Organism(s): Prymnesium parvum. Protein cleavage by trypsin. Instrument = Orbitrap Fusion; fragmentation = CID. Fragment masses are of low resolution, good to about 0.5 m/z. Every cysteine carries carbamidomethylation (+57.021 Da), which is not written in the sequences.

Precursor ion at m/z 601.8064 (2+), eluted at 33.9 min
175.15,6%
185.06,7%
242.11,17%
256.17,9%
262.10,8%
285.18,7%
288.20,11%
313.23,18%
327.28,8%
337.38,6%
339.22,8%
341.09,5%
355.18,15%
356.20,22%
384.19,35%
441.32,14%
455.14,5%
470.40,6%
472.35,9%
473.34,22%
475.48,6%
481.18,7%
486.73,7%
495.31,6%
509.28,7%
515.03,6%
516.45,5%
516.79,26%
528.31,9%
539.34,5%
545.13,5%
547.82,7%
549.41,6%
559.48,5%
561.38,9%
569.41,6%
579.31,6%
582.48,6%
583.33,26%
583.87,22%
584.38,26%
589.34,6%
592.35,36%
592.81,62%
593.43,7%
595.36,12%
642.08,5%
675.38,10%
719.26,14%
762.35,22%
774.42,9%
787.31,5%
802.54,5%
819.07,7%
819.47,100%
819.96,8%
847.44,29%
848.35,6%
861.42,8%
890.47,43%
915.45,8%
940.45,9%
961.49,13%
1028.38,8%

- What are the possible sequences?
  GLAAAGSNDGTIR
Certainty: 0.99

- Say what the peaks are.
  175.15 [y1]; 288.20 [y2]; 561.38 [y5]; 675.38 [y6]; 762.35 [y7]; 819.47 [y8]; 890.47 [y9]; 961.49 [y10]; 516.79 [y11++]; 242.11 [b3]; 313.23 [b4]; 384.19 [b5]; 441.32 [b6]; 528.31 [b7]; 915.45 [b11]; 472.35 [y10-H2O++]; 285.18 [a4]; 356.20 [a5]; 592.81 [p-H2O++]

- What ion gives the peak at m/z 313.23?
  m/z: 313.23 | Ion: b4 | Description: the first 4 residues (GLAA), charge 1+

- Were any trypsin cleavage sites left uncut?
  No site was missed.